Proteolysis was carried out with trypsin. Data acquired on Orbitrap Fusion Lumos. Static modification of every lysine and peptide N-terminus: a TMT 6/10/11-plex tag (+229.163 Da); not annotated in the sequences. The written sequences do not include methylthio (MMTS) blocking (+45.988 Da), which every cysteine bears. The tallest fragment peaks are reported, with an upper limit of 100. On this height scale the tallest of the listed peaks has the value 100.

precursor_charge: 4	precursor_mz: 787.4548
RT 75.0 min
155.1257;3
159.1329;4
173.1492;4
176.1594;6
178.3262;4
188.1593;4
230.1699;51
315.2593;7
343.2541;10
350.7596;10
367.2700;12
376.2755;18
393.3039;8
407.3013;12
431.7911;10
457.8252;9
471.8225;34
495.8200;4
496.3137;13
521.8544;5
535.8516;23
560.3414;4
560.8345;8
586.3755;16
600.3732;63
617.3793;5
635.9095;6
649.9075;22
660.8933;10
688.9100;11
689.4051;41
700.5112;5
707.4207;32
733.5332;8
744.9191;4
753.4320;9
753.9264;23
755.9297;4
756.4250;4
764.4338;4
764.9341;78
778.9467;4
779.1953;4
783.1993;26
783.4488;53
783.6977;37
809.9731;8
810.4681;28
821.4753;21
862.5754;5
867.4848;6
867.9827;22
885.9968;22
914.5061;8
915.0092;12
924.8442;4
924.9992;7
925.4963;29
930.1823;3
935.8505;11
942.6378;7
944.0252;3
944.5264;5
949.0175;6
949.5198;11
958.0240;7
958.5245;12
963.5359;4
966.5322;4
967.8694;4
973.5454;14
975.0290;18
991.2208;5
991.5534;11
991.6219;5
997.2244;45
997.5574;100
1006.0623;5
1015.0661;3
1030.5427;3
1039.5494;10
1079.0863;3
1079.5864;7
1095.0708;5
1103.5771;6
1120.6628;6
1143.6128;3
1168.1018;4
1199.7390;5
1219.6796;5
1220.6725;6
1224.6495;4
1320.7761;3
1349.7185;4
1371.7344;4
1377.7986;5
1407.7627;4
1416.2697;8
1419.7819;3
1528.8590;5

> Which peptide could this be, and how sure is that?
IKLEQQ(deam)VDDLEGSLEQEKK
P(correct): 0.95

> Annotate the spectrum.
764.9341	b9²⁺
600.3732	b6²⁺
783.4488	precursor-NH3⁴⁺+i
230.1699	tag ion
783.6977	precursor-NH3⁴⁺+2i
471.8225	b4²⁺
707.4207	b8²⁺
783.1993	precursor-NH3⁴⁺
535.8516	b5²⁺
885.9968	b11²⁺
649.9075	b7²⁺
821.4753	b10²⁺
376.2755	y1
915.0092	b12²⁺+i
958.5245	b13²⁺+i
407.3013	b3²⁺
367.2700	y2²⁺
688.9100	y8²⁺
949.5198	b13-H2O²⁺+i
350.7596	b2²⁺
431.7911	y3²⁺
343.2541	b1
753.4320	y9²⁺
914.5061	b12²⁺
809.9731	y10²⁺
733.5332	y2
924.9992	y12²⁺
942.6378	b4
958.0240	b13²⁺
315.2593	a1
1079.5864	b15²⁺+i
867.4848	y11²⁺
949.0175	b13-H2O²⁺
1199.7390	b6
862.5754	y3
1528.8590	b9
700.5112	b2
495.8200	y4²⁺
744.9191	y9-NH3²⁺
756.4250	b9-NH3²⁺
560.3414	y5²⁺
755.9297	b9-H2O²⁺
1079.0863	b15²⁺
1030.5427	y14-NH3²⁺

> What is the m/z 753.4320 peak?
The peak at m/z 753.4320 is assigned to y9²⁺, which represents the last 9 residues (EGSLEQEKK), charge 2+.

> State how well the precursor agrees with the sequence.
Since the calculated m/z is 787.4546, the error works out to +0.2 ppm.